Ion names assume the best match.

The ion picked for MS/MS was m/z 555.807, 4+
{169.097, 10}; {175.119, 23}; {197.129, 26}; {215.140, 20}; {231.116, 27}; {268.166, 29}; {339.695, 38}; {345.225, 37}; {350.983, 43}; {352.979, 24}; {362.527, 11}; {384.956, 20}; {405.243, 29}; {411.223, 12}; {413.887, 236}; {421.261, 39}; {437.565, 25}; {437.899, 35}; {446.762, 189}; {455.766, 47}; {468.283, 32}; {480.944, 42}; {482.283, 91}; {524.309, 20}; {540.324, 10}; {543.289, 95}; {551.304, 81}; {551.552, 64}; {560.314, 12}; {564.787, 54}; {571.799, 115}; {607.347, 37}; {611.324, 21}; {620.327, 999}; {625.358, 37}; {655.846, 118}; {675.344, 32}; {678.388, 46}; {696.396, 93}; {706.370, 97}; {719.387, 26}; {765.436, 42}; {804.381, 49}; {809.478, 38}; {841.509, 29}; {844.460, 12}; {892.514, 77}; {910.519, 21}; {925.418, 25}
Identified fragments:
y8 844.460
y11²⁺ +PGS 543.289
y11³⁺ 362.527
y12²⁺ +G 571.799
y13²⁺ +P 620.327
y13³⁺ 413.887
y14²⁺ +A 655.846
y14³⁺ 437.565
y15²⁺ +T 706.370
b2 +PA 169.097
b4 +LE 411.223
b5 +L 524.309
b6 +T 625.358
b7 +A 696.396
b8 +L 809.478
b9 +T 910.519
y13-H2O²⁺ 611.324
b6-H2O 607.347
b7-H2O 678.388
b9-H2O 892.514
precursor-H2O⁴⁺ 551.304
precursor-NH3⁴⁺ 551.552
internal-LT-H2O 197.129
internal-LT 215.140
y14³⁺ isotope 437.899
Peptide: PALELTALTAPGPGSGSRPTQAK
Conf.: confident, 99%
Molecular formula: C96H162N28O32; Calculated monoisotopic mass: 2219.1910 Da; Cleavages seen: 11 of 22; From protein: Gastrin/cholecystokinin type B receptor (CCKBR, P32239); Protein's organism: Homo sapiens; Neutral mass: 2219.199 Da; Stretches of unproven order: P1-A2, L3-E4, P13-S15, G16-K23

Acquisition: The sample was taken from Homo sapiens. For digestion, trypsin was used. Fragmented by HCD.